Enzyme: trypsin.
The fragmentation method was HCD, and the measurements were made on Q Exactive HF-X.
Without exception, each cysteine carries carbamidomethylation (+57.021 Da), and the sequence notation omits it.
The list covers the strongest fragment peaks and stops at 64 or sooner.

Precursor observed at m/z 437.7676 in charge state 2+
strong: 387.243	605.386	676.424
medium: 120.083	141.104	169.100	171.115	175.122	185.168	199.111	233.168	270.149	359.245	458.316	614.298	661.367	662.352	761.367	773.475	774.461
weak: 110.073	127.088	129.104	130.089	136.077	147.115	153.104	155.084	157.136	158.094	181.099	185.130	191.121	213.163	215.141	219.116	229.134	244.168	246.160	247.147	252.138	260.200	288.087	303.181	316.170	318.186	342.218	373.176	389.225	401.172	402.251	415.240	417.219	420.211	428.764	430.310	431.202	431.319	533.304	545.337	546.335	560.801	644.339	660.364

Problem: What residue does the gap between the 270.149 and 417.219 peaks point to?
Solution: A gap of 147.070 fits phenylalanine (F), residue mass 147.068.

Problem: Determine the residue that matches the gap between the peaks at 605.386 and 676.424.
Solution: Spacing 71.038 -> alanine (A), residue mass 71.037.

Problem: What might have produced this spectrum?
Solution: TPAFVIAR (prob. 99%)

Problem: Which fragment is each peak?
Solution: 120.083: Imm-F, 141.104: int. PA-28, 157.136: int. IA-28, 158.094: y1-17, 169.100: int. PA, 171.115: a2, 175.122: y1, 181.099: b2-18, 185.130: int. IA, 185.168: int. VI-28, 191.121: int. AF-28, 199.111: b2, 213.163: int. VI, 219.116: int. AF, 229.134: y2-17, 246.160: y2, 247.147: int. FV, 252.138: b3-18, 270.149: b3, 316.170: int. PAF, 318.186: int. AFV, 342.218: y3-17, 359.245: y3, 387.243: y7^2, 389.225: a4, 415.240: int. PAFV, 417.219: b4, 428.764: precursor-18^2, 458.316: y4, 605.386: y5, 676.424: y6, 773.475: y7

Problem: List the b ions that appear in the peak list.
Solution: b2, b3 and b4.

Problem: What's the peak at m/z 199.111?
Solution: m/z 199.111 corresponds to b2, i.e. the first 2 residues (TP), charge 1+.

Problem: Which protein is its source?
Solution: HPr kinase/phosphorylase (hprK, A0A2X0QPX5, Brochothrix thermosphacta), residues 85 to 92.

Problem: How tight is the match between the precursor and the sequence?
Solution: Since the calculated m/z is 437.7609, the error works out to +15.3 ppm.